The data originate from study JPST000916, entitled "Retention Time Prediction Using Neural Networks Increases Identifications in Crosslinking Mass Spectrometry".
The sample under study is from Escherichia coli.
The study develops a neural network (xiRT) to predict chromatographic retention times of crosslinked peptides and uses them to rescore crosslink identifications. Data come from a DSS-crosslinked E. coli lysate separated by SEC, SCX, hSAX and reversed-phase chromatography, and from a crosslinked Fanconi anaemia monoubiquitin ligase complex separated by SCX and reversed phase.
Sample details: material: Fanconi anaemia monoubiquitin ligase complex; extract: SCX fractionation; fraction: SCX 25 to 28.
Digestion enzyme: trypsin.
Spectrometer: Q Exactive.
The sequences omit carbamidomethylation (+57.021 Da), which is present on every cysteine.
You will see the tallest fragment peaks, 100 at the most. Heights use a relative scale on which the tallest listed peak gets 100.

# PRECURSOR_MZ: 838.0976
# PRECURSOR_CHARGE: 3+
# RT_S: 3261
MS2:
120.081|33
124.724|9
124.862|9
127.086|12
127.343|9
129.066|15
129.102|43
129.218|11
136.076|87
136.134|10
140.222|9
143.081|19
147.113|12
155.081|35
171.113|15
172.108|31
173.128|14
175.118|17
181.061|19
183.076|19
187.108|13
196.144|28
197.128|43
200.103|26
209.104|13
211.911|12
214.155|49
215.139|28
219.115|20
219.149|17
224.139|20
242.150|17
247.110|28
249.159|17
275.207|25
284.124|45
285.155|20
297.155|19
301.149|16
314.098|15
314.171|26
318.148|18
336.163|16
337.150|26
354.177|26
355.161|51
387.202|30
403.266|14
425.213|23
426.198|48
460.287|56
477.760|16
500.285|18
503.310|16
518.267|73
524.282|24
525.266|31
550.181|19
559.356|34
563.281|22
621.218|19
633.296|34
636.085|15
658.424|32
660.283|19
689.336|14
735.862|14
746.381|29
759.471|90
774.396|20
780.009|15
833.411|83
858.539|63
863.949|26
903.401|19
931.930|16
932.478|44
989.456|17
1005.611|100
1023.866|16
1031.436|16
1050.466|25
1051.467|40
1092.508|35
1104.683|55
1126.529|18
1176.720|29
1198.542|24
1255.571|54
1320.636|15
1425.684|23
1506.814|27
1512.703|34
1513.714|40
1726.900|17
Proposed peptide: QATAAVM[Oxidation]VSMDDTAVFVTVVGQKK
Confidence in the match: 70%
Close rivals: QATAAVMVSM[Oxidation]DDTAVFVTVVGQKK (confidence 30%)
These differ only in where the modification sits.
Protein: Polyribonucleotide nucleotidyltransferase (pnp, Q8X9M3) | Location: 26-49 | Organism: Escherichia coli
Labelled peaks for the leading candidate: 147.113 [y1+] | 275.207 [y2+] | 403.266 [y3+] | 460.287 [y4+] | 559.356 [y5+] | 658.424 [y6+] | 759.471 [y7+] | 858.539 [y8+] | 1005.611 [y9+] | 503.310 [y9++] | 1104.683 [y10+] | 1506.814 [y14+] | 200.103 [b2+] | 301.149 [b3+] | 129.102 [y1-H2O+] | 183.076 [b2-NH3+] | 284.124 [b3-NH3+] | 354.177 [b4-H2O+] | 355.161 [b4-NH3+] | 425.213 [b5-H2O+] | 426.198 [b5-NH3+] | 524.282 [b6-H2O+] | 525.266 [b6-NH3+] | 172.108 [a2+] | 242.150 [AAV internal] | 285.155 [VGQ internal] | 318.148 [AVM[Oxidation] internal] | 120.081 [imm. F]